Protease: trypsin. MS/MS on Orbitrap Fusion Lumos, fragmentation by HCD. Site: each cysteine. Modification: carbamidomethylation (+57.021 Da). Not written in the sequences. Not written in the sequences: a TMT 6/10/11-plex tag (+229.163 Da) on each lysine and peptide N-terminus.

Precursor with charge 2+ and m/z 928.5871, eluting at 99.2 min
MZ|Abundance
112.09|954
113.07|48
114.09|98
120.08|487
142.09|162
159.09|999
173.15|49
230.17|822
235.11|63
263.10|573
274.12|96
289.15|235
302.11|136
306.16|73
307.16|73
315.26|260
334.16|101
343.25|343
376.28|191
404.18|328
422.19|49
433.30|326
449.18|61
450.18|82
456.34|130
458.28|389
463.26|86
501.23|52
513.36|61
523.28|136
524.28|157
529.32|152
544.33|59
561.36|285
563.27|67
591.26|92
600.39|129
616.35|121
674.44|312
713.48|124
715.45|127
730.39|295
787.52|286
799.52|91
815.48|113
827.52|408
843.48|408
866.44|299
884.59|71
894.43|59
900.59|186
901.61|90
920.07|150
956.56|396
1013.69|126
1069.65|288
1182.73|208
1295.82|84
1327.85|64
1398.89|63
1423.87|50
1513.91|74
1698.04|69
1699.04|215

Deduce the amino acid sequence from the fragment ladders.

Taking the precursor at m/z 928.5871 with its charge of 2+, we get a neutral mass of 1855.160 Da.

We read the y series from the C-terminus, starting from water plus a proton (19.018):
y1 376.28: +357.26 = K(+229.16)
y2 433.30: +57.02 = G
y3 561.36: +128.06 = Q
y4 674.44: +113.08 = L/I
y5 787.52: +113.08 = L/I
y7 1013.69: +226.17 = a gap consistent with L/I + L/I
y 1327.85: +314.16 = a gap that this step does not resolve
y 1398.89: +71.04 = A
y 1513.91: +115.02 = D
From the end of the y ladder to the whole peptide (MH+): 342.26 = L/I with the terminal +229.16

b series | from N-terminus | start H+ (1.007):
b1 343.25: +342.24 = L/I with the terminal +229.16
b2 458.28: +115.03 = D
b3 529.32: +71.04 = A
b4 616.35: +87.03 = S
b5 730.39: +114.04 = N
b6 843.48: +113.09 = L/I
b7 956.56: +113.08 = L/I
b8 1069.65: +113.09 = L/I
b9 1182.73: +113.08 = L/I
b10 1295.82: +113.09 = L/I
b11 1423.87: +128.05 = Q
What is left from the last b ion to MH+ less water: 414.29 = a gap that could be G + K(+229.16)

The spectrum matches IDASNLILLLQGK, whose calculated mass is 1855.155 Da. The masses do not tell L from I, so that choice is not read from the ladders.

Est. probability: 0.99
Interpreted peaks: 230.17: intact tag | 843.48: b6 | 956.56: b7 | 458.28: b2 | 343.25: b1 | 433.30: y2 | 674.44: y4 | 730.39: b5 | 1069.65: b8 | 787.52: y5 | 561.36: y3 | 315.26: a1 | 1182.73: b9 | 376.28: y1 | 529.32: b3 | 920.07: precursor-NH3^2 | 1013.69: y7 | 616.35: b4 | 815.48: a6 | 1295.82: b10 | 1513.91: y12 | 1327.85: y10 | 1398.89: y11 | 544.33: y3-NH3 | 1423.87: b11